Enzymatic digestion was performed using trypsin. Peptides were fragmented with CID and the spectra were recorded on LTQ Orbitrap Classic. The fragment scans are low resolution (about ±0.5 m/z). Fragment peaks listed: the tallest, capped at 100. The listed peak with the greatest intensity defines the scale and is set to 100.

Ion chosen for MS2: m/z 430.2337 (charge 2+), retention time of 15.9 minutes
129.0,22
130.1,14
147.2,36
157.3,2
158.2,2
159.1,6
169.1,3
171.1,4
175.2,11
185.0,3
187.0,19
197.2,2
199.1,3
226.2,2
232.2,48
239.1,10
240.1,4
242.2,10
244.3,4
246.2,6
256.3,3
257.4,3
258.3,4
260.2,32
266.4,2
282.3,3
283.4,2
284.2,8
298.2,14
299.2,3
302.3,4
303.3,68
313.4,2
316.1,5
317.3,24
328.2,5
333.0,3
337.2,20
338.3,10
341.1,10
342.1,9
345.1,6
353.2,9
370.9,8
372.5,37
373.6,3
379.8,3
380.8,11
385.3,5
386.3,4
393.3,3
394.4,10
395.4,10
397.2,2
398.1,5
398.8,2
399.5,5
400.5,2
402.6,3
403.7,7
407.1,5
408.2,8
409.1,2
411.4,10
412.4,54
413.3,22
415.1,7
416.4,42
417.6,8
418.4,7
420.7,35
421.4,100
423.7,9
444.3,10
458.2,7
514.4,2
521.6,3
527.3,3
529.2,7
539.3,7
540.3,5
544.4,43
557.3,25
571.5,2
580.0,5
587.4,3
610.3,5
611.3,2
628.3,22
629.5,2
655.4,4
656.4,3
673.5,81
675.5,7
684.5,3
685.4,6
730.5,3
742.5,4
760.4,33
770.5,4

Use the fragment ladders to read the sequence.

Precursor (2+) at m/z 430.2337: neutral mass 858.453 Da.

y series, read from the C-terminus, starting from water plus a proton (19.018):
y1 175.2: +156.2 = R
y2 232.2: +57.0 = G
y3 303.3: +71.1 = A
y4 416.4: +113.1 = L/I
y5 544.4: +128.0 = K/Q
y6 673.5: +129.1 = E
y7 760.4: +86.9 = S
Step from the last y ion to MH+: 99.1 = V

b ladder, starting at 1.007 for a proton, read from the N-terminus:
b ion 187.0: +186.0 = a gap that fits W, or A + D, or E + G, or S + V (order open)
b ion 316.1: +129.1 = E
b ion 444.3: +128.2 = K/Q
b ion 557.3: +113.0 = L/I
b ion 628.3: +71.0 = A
b ion 685.4: +57.1 = G
Delta mass, final b ion to full peptide (MH+ minus water): 156.0 = R

This spectrum was matched to VSEQLAGR, which has a computed mass of 858.456 Da. Note that the steps do not separate L from I or K from Q.

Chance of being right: 0.99
Peak annotations:
| m/z | ion |
|---|---|
| 169.1 | b2-H2O |
| 175.2 | y1 |
| 187.0 | b2 |
| 232.2 | y2 |
| 298.2 | b3-H2O |
| 303.3 | y3 |
| 316.1 | b3 |
| 337.2 | y6++ |
| 380.8 | y7++ |
| 416.4 | y4 |
| 421.4 | p-H2O++ |
| 444.3 | b4 |
| 527.3 | y5-NH3 |
| 539.3 | b5-H2O |
| 544.4 | y5 |
| 557.3 | b5 |
| 610.3 | b6-H2O |
| 628.3 | b6 |
| 629.5 | b6 iso1 |
| 655.4 | y6-H2O |
| 673.5 | y6 |
| 685.4 | b7 |
| 742.5 | y7-H2O |
| 760.4 | y7 |